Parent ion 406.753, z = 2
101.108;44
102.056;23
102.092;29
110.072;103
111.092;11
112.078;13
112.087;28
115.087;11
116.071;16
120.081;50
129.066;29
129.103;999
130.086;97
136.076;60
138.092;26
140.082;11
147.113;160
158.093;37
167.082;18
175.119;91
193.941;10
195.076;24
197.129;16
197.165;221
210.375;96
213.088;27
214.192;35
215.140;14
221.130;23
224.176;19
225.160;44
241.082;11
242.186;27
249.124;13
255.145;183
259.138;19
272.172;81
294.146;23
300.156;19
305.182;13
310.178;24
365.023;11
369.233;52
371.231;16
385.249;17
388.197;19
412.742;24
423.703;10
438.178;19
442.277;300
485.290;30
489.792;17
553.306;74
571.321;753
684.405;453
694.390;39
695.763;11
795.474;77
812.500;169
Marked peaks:
ion	m/z
y1	175.119
y2	272.172
y4	442.277
y5	571.321
y6	684.405
b2	242.186
b3	371.231
y1-NH3	158.093
y2-NH3	255.145
y5-H2O	553.306
b2-H2O	224.176
b2-NH3	225.160
a1	101.108
a2	214.192
prec	812.500
int IEG	300.156
imm E	102.056
imm R-NH3	112.087
Sequence: KIEGLPR
Confidence: confident
PTMs: none | Molecular formula: C36H65N11O10 | Monoisotopic mass: 811.4916 Da | Backbone bonds with an ion: 5 of 6 | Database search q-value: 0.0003 | Precursor neutral mass: 811.491 Da | Order not shown by the fragments: G4-L5

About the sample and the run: Material from Bacillus subtilis subsp. subtilis str. 168 was analysed. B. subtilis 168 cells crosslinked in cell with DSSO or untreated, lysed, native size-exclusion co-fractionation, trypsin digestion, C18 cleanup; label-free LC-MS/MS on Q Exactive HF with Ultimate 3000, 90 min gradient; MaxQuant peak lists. The sample: strain: 168. Protease for the digest: trypsin.